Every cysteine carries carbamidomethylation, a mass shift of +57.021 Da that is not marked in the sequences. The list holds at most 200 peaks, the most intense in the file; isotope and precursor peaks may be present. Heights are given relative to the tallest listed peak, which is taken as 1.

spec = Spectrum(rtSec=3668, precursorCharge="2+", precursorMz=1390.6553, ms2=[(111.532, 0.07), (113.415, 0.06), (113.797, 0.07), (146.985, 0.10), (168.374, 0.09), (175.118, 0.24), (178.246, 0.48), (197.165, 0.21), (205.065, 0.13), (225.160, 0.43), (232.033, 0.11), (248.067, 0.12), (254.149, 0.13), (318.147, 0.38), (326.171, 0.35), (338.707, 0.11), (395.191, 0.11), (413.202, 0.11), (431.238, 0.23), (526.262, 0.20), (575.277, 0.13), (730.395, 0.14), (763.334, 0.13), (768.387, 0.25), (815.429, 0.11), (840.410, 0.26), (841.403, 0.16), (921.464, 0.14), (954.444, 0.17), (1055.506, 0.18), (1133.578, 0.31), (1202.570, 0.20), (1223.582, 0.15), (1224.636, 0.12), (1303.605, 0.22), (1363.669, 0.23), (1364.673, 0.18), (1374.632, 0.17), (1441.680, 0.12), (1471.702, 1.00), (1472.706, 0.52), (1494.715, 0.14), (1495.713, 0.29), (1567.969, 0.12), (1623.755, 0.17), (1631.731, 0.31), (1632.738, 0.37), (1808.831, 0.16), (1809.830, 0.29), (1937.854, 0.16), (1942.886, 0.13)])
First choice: M[Oxidation]GIPLDSIEGQEMTEFQQWINAAR
Posterior probability: 90%
Alternative assignments: none in contention
Modified residues: oxidation on M1 | Backbone bonds with an ion: 11 of 23 | Neutral mass: 2779.296 Da
Fragment ions: 318.147 (b3), 326.171 (internal-PLD), 1133.578 (y9), 1809.830 (y15 13C), 175.118 (y1), 431.238 (y4), 1363.669 (y11), 1364.673 (y11 13C), 1623.755 (y13), 954.444 (b9-H2O), 1937.854 (y16), 1808.831 (y15), 1223.582 (y21-NH3^2), 1494.715 (y12), 730.395 (y6), 254.149 (b3-CH4SO), 205.065 (b2), 413.202 (internal-PLDS)

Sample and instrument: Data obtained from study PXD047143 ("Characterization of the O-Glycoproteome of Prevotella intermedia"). Sample: Prevotella intermedia ATCC 25611 = DSM 20706. Sample conditions: strain: ATCC 25611. Proteins were cut into peptides with trypsin. Instrument used: Orbitrap Fusion Lumos.